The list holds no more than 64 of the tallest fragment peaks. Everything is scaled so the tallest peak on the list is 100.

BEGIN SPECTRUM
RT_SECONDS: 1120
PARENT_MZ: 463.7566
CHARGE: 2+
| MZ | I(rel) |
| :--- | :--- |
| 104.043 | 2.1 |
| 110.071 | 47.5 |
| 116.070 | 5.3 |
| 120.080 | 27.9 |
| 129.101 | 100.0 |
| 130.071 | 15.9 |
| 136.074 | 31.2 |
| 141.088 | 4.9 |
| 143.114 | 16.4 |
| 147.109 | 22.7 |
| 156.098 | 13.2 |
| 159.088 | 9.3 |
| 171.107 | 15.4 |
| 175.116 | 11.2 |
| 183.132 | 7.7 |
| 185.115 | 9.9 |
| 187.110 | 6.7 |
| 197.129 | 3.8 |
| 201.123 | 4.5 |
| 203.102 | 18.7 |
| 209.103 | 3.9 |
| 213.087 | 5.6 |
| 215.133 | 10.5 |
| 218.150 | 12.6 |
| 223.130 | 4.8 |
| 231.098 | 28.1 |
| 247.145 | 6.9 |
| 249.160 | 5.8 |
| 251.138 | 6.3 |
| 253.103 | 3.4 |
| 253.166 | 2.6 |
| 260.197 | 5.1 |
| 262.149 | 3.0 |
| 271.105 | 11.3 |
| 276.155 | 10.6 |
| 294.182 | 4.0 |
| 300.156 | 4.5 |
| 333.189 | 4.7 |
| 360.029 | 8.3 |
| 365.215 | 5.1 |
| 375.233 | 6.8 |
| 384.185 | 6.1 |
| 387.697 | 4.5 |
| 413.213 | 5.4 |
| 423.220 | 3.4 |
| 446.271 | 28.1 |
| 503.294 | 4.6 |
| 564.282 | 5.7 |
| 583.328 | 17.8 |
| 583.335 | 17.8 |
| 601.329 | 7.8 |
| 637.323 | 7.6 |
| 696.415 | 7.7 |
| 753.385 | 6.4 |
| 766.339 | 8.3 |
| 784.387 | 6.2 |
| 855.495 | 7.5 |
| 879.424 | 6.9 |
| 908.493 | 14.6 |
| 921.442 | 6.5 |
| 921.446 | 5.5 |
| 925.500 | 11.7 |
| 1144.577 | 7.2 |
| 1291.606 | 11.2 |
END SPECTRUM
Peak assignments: 175.116 y1, 262.149 y2, 375.233 y3, 446.271 y4, 583.328 y5, 696.415 y6, 231.098 b2, 333.189 b6^2+, 213.087 b2-H2O, 203.102 a2, 110.071 imm(H)
Ranked matches:
* ETLHALSR [0.99]
PTMs: none; Elemental formula: C39H67N13O13; Mass error: +0.6 ppm; Intensity explained: 24%; Cleavages seen: 6 of 7; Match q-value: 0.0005; Measured neutral mass: 925.499 Da

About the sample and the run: Protein cleavage by trypsin.